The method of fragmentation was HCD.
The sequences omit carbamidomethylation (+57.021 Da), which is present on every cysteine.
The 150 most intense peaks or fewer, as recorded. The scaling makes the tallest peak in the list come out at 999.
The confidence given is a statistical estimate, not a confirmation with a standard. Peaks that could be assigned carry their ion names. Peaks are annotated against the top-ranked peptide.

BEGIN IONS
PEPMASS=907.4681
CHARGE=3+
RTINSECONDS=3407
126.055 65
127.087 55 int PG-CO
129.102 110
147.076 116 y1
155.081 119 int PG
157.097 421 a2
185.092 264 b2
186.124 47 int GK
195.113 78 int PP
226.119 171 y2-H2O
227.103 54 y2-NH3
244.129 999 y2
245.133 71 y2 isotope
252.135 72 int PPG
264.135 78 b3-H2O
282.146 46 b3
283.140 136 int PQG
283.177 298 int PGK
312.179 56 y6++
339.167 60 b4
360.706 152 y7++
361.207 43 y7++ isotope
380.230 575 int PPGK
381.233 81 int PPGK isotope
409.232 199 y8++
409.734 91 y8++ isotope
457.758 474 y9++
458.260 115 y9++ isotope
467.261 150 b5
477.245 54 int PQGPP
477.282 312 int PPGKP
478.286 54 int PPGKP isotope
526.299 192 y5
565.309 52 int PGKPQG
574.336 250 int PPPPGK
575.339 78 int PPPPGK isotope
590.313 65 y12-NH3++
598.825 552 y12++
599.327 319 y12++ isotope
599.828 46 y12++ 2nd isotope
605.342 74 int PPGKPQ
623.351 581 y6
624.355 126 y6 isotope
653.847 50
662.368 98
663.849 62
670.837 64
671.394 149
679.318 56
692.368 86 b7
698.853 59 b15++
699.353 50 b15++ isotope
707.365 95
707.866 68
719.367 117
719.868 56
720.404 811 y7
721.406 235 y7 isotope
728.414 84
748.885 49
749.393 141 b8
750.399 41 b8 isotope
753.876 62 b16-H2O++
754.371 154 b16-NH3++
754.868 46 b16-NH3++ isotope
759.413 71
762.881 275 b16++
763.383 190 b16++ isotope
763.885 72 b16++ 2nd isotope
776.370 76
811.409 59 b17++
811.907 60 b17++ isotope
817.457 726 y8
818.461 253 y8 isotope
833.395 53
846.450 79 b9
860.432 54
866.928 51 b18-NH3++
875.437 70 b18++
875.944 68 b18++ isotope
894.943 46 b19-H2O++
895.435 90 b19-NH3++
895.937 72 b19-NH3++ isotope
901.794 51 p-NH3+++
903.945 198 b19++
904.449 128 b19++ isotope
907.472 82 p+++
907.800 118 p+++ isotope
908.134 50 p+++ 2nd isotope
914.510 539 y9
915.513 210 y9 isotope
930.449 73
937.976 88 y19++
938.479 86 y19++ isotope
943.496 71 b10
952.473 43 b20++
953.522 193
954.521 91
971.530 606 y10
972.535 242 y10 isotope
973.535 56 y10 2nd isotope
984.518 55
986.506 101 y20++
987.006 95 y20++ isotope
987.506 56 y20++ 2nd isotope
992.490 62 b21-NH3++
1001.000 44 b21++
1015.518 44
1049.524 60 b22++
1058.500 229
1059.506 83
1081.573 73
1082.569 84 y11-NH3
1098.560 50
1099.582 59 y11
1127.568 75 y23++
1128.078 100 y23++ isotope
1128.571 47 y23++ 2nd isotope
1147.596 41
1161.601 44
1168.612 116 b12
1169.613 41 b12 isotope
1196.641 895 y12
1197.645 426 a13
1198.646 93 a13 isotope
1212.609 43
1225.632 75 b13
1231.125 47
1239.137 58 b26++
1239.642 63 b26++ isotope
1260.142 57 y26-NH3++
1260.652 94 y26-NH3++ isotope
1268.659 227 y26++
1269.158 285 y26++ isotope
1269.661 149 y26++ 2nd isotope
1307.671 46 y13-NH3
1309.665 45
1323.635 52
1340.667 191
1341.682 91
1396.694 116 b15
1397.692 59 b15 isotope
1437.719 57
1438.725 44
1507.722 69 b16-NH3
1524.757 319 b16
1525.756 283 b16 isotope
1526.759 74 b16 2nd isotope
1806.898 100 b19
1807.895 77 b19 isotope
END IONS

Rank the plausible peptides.
SPPGKPQGPPPQGGNQPQGPPPPPGKPQ
Confidence: very strong, 99%